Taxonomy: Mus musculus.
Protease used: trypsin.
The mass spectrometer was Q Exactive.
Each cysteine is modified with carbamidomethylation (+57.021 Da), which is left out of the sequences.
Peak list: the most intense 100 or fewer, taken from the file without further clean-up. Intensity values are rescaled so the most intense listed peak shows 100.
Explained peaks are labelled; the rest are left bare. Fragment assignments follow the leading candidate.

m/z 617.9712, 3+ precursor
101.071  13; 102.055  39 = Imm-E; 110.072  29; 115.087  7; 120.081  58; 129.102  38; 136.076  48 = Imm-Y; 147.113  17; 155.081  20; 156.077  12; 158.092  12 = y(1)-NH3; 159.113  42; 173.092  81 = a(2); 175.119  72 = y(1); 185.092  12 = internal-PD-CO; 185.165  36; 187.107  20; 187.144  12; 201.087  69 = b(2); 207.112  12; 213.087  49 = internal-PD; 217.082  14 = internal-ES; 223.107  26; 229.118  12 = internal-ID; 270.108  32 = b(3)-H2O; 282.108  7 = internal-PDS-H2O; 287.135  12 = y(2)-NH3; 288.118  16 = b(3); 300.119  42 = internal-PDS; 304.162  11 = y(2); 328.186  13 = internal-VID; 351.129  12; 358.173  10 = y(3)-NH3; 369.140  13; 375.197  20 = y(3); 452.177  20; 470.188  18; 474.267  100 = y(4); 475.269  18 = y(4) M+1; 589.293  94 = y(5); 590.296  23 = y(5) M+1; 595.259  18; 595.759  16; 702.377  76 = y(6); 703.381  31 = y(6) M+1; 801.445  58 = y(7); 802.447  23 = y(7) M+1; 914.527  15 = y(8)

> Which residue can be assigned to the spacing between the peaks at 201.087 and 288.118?
Delta = 87.031; match: serine (S) (residue mass 87.032).

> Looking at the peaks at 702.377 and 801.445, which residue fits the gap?
Between the peaks lies a gap of 99.068, matching valine (V), for which the residue mass is 99.068.

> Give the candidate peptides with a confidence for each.
AESYPDSSTLVIDVAER
Estimated probability: 99%
Close rivals: none close

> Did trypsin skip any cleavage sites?
No, none.